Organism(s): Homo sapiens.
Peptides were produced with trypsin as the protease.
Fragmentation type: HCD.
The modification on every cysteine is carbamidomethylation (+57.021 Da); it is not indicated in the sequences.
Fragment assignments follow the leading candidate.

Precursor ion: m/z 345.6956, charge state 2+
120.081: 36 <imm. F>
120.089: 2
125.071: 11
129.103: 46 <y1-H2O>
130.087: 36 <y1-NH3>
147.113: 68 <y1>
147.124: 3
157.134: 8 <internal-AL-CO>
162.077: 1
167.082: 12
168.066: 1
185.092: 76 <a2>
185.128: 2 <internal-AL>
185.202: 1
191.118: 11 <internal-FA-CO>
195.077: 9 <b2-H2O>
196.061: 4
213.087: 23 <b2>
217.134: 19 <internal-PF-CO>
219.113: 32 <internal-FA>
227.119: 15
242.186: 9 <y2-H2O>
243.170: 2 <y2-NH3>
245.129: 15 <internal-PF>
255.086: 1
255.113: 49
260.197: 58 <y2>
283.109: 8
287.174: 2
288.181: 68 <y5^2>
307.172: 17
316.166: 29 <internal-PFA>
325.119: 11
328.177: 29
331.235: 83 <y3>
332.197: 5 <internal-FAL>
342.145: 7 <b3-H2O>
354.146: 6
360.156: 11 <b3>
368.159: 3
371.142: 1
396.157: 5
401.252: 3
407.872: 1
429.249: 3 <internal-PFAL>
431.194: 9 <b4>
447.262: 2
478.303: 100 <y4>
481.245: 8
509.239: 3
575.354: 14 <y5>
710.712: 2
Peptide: DPFALK
Certainty: 0.99
Alternative assignments: -
Chemical formula: C33H51N7O9; Theoretical neutral mass: 689.3748 Da; Backbone bonds with an ion: 5 of 5; Neutral mass: 689.377 Da; Residues the ladder does not order: none